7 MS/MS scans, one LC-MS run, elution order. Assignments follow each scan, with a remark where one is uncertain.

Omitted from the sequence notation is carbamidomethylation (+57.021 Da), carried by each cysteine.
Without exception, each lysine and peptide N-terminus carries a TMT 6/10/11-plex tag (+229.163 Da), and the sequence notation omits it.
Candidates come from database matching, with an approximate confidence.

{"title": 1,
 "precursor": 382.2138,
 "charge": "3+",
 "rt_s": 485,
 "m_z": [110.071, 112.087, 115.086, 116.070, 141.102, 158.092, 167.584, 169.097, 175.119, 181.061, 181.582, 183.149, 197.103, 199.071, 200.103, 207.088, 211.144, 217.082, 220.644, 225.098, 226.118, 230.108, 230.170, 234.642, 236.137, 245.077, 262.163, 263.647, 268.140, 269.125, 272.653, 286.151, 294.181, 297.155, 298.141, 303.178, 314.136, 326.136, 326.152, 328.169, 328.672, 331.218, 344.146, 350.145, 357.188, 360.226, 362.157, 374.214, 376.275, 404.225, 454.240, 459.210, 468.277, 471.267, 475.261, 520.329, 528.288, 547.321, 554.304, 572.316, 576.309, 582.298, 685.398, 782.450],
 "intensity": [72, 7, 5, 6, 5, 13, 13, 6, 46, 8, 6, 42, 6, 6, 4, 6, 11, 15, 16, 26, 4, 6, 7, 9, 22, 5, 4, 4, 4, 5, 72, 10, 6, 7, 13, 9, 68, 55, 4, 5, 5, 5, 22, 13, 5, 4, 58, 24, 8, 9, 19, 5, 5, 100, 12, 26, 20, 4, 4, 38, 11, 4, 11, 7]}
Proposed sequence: THTTAASAR
Match confidence: very high, 99%
Share of listed intensity explained: 19%; Cleavages seen: 6 of 8; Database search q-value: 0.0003
Peak identities:
ion	m/z
y1	175.119
y4	404.225
y5	475.261
y6	576.309
b1	331.218
b2	468.277
b2^2	234.642
y1-17	158.092
imm(H)	110.071
imm(R-17)	112.087
cleaved tag	230.170

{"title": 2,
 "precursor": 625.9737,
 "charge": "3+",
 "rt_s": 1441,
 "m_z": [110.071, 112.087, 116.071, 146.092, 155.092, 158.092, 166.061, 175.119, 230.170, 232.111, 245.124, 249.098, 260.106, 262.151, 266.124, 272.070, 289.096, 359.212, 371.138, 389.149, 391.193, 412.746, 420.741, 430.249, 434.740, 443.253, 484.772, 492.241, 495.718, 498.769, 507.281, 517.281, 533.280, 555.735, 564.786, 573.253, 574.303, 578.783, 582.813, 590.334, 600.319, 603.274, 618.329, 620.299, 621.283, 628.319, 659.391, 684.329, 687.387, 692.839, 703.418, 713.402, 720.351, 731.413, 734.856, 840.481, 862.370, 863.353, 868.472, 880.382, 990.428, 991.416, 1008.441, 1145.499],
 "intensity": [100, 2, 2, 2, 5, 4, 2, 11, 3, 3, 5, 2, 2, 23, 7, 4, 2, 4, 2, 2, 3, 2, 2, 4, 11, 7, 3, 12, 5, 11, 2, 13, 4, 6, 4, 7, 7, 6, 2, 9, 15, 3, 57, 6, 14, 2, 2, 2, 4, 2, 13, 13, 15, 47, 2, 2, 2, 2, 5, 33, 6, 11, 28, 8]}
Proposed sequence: EASTIHQCVETESR
Match confidence: very high, 99%
Share of listed intensity explained: 90%; Cleavages seen: 13 of 13; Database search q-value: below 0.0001
Peak identities:
ion	m/z
y1	175.119
y2	262.151
y3	391.193
y4	492.241
y5	621.283
y6	720.351
y7	880.382
y8	1008.441
y9	1145.499
y9^2	573.253
b1	359.212
b2	430.249
b3	517.281
b4	618.329
b5	731.413
b6	868.472
b6^2	434.740
b7^2	498.769
b8^2	578.783
b9^2	628.319
b10^2	692.839
y1-17	158.092
y2-17	245.124
y5-18	603.274
y7-18	862.370
y7-17	863.353
y8-18	990.428
y8-17	991.416
y8-18^2	495.718
b4-18	600.319
b5-18	713.402
b10-17^2	684.329
b11-17^2	734.856
a4	590.334
a5	703.418
a6	840.481
precursor-17^3	620.299
internal CV-28	232.111
internal CV	260.106
internal HQ	266.124
internal QC	289.096
internal CVE-18	371.138
internal CVE	389.149
imm(H)	110.071
imm(R-17)	112.087
cleaved tag	230.170

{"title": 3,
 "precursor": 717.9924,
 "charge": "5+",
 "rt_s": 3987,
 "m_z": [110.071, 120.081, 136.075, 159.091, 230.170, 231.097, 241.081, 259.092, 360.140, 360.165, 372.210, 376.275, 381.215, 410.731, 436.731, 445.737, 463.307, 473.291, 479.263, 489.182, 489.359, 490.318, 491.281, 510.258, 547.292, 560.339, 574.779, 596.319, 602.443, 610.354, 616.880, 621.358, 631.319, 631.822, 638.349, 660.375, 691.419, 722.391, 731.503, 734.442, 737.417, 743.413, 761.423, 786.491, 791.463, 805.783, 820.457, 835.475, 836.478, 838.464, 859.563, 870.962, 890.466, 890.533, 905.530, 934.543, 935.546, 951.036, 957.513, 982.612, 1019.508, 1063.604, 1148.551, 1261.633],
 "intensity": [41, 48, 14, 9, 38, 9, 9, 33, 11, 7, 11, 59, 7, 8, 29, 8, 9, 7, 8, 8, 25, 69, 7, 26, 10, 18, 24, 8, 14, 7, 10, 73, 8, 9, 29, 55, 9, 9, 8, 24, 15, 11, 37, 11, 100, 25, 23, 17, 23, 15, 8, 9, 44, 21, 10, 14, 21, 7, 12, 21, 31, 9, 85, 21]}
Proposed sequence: GFGFVTFADPASVDKVLGQPHHELDSK
Match confidence: high, 90%
Share of listed intensity explained: 26%; Cleavages seen: 11 of 26; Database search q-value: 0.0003
Peak identities:
ion	m/z
y1	376.275
y2	463.307
y4	691.419
y5	820.457
y5^2	410.731
y6	957.513
y6^2	479.263
y8^2	596.319
y18^3	805.783
b3	491.281
b4	638.349
b5	737.417
b6	838.464
a4	610.354
imm(H)	110.071
imm(F)	120.081
cleaved tag	230.170
Further peaks fit a co-eluting peptide: SETITEEELVGLMNK (3+, m/z 717.73): y2 490.318, b3 547.292, y3 621.358, b4 660.375, y4 734.442, b5 761.423, y5 791.463, b6 890.466, y6 890.533, b7 1019.508, b8 1148.551, b9 1261.633

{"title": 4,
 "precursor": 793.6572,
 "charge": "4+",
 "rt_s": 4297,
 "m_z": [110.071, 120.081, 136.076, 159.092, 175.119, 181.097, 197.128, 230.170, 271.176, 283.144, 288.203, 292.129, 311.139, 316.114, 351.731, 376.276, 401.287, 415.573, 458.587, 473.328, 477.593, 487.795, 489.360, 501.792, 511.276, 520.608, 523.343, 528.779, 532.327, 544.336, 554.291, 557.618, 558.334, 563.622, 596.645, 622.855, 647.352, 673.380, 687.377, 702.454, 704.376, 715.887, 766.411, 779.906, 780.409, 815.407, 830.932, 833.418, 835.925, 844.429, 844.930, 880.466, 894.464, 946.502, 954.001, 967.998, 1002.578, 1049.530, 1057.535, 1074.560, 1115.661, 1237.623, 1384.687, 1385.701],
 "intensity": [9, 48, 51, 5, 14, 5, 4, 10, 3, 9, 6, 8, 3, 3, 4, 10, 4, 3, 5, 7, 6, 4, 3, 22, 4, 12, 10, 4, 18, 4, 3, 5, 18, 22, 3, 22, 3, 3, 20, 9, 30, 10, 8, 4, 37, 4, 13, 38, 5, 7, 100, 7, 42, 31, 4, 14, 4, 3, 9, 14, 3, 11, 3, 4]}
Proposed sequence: KDYHIEEGEEVFYQLEGDMILR
Match confidence: very high, 99%
Share of listed intensity explained: 86%; Cleavages seen: 19 of 21; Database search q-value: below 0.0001
Peak identities:
ion	m/z
y1	175.119
y2	288.203
y3	401.287
y4	532.327
y5	647.352
y6	704.376
y7	833.418
y8	946.502
y9	1074.560
y10	1237.623
y11	1384.687
b2	702.454
b2^2	351.731
b4	1002.578
b4^2	501.792
b5	1115.661
b5^2	558.334
b6^2	622.855
b6^3	415.573
b7^2	687.377
b7^3	458.587
b8^2	715.887
b8^3	477.593
b9^2	780.409
b9^3	520.608
b10^2	844.930
b10^3	563.622
b11^2	894.464
b11^3	596.645
b12^2	967.998
b13^2	1049.530
y2-17	271.176
y7-18	815.407
y9-17	1057.535
y9-18^2	528.779
b10-18^2	835.925
internal FY-28	283.144
internal YQ	292.129
internal FY	311.139
internal EEG	316.114
imm(H)	110.071
imm(F)	120.081
imm(Y)	136.076
cleaved tag	230.170
y11 iso1	1385.701

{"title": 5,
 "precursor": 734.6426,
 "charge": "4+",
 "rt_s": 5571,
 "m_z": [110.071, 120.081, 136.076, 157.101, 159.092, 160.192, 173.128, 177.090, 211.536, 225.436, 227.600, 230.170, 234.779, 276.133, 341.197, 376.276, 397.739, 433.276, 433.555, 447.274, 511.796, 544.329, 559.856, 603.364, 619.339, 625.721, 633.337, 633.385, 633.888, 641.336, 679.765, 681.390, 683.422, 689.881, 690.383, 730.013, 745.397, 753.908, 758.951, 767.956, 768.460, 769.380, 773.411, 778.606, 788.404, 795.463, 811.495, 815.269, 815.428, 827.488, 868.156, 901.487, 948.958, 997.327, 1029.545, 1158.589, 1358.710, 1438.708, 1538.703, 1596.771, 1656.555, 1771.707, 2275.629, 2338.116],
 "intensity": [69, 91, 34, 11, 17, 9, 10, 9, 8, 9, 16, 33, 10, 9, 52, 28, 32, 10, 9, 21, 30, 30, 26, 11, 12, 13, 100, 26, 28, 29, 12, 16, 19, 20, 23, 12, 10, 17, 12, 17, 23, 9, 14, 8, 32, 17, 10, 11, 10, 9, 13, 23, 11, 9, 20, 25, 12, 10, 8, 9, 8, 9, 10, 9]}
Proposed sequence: QSVHLVENEIQASIEQIFSHLER
Match confidence: very high, 99%
Share of listed intensity explained: 54%; Cleavages seen: 14 of 22; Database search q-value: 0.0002
Peak identities:
ion	m/z
y5	641.336
y6	788.404
y7	901.487
y8	1029.545
y9	1158.589
y11	1358.710
b3	544.329
b4	681.390
b4^2	341.197
b5^2	397.739
b6^2	447.274
b7^2	511.796
b9^2	633.337
b10^2	689.881
b11^2	753.908
b11-17^2	745.397
imm(H)	110.071
imm(F)	120.081
cleaved tag	230.170
b10^2 iso1	690.383

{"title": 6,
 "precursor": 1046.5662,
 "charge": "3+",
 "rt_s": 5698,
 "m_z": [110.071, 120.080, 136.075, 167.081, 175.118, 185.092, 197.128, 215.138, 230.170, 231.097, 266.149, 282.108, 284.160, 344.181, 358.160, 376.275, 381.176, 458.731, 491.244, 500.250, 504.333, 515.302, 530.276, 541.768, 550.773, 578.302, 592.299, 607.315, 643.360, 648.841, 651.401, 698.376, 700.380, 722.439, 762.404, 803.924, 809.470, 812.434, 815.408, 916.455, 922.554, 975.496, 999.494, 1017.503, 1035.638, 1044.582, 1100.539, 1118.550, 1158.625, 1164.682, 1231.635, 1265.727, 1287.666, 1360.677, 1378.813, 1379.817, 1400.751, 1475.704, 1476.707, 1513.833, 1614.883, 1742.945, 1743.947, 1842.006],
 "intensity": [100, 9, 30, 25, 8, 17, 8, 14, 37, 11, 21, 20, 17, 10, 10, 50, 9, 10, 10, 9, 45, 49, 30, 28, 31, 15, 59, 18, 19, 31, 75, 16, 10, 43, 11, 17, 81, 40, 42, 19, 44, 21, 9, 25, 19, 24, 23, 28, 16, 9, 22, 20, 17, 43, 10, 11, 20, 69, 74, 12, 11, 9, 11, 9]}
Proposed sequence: LGDPAEYAHLVQTIIENPFLNGEVIR
Match confidence: very high, 99%
Share of listed intensity explained: 33%; Cleavages seen: 13 of 25; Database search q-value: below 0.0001
Peak identities:
ion	m/z
y1	175.118
y9	1044.582
y10	1158.625
y11	1287.666
y12	1400.751
y13	1513.833
y14	1614.883
y15	1742.945
y16	1842.006
b3	515.302
b6	812.434
b7	975.496
b9^2	592.299
b10^2	648.841
b11^2	698.376
b12^2	762.404
b13-18^2	803.924
imm(H)	110.071
imm(F)	120.080
imm(Y)	136.075
cleaved tag	230.170
y15 iso1	1743.947
Further peaks fit a co-eluting peptide: GQDLGDTTTLEDPSVITEILSAFQK (3+, m/z 1046.23): y1 376.275, y2 504.333, b3 530.276, b4 643.360, y3 651.401, b5 700.380, y4 722.439, y5 809.470, b6 815.408, b7 916.455, y6 922.554, b8 1017.503, y7 1035.638, b9 1118.550, y8 1164.682, b10 1231.635, y9 1265.727, b11 1360.677, y10 1378.813, b12 1475.704

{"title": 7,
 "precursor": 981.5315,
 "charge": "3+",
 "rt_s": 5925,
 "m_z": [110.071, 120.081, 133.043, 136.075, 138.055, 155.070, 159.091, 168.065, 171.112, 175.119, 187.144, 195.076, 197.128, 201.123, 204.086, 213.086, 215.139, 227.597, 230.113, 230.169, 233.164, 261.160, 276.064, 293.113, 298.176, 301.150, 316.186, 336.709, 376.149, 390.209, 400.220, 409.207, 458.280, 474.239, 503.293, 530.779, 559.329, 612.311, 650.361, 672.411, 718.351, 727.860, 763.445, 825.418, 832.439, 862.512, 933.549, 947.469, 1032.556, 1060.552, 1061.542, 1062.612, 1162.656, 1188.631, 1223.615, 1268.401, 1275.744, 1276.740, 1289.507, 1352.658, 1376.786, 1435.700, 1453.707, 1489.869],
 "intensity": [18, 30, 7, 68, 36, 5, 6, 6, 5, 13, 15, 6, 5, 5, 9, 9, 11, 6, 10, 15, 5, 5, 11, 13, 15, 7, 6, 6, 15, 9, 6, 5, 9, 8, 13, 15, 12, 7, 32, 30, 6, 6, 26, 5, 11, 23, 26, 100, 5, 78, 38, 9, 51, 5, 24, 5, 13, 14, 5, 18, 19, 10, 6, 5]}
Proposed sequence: LDTLCDLYETLTITQAVIFINTR
Match confidence: low, 50%
Next best: LDTLCDLYETLTITQAVIFLNTR [low, 50%]
Peak identities (top candidate):
ion	m/z
y1	175.119
y3	390.209
y4	503.293
y5	650.361
y6	763.445
y7	862.512
y8	933.549
y10	1162.656
y11	1275.744
y12	1376.786
y13	1489.869
b2	458.280
b3	559.329
b4	672.411
b5	832.439
b6	947.469
b7	1060.552
b8	1223.615
b9	1352.658
b10	1453.707
b10-18	1435.700
a7	1032.556
internal AV	171.112
internal TL-28	187.144
internal TL-18	197.128
internal TL	215.139
internal TQ	230.113
internal IF-28	233.164
internal IF	261.160
internal CD	276.064
internal YE	293.113
internal TLT-18	298.176
internal TQA	301.150
internal TLT	316.186
internal TQAV	400.220
imm(F)	120.081
imm(C(cam))	133.043
imm(Y)	136.075
cleaved tag	230.169
y11 iso1	1276.740

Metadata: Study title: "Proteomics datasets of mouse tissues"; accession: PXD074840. The sample was obtained from Mus musculus. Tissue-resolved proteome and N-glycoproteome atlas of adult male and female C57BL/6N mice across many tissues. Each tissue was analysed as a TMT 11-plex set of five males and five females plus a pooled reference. Digestion: trypsin. Fragmentation was carried out by HCD, with Orbitrap Exploris 240 as the instrument.